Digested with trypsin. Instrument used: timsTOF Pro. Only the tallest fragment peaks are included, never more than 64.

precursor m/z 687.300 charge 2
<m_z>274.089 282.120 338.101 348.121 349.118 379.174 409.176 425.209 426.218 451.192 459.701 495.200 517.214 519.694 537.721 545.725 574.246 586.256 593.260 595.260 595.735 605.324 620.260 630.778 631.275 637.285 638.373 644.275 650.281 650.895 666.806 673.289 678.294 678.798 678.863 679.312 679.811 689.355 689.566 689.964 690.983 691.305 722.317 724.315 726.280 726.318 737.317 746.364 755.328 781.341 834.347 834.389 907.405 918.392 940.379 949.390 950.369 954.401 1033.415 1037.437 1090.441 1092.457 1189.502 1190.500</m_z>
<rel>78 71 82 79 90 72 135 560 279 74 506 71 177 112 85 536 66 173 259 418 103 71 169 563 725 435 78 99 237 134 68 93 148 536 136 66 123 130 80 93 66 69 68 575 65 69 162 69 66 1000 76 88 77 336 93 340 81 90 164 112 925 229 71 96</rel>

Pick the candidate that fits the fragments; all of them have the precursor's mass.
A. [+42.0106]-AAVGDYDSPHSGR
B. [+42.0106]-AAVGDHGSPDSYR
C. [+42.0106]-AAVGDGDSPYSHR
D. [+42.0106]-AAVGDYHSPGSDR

Answer B: [+42.0106]-AAVGDHGSPDSYR.

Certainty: near certain
Identified fragments: 425.209 (y3 +SYR), 637.285 (y5 +PD), 724.315 (y6 +S), 781.341 (y7 +G), 918.392 (y8 +H), 459.701 (y8(2+)), 1033.415 (y9 +D), 517.214 (y9(2+)), 1090.441 (y10 +G), 545.725 (y10(2+)), 1189.502 (y11 +V), 595.260 (y11(2+)), 630.778 (y12(2+) +A), 593.260 (b6), 650.281 (b7 +G), 737.317 (b8 +S), 949.390 (b10 +PD), 620.260 (y5-NH3), 451.192 (y8-NH3(2+)), 586.256 (y11-H2O(2+)), 678.294 (p-H2O(2+)), 409.176 (VGDH internal), 631.275 (y12(2+)+i), 1190.500 (y11+i)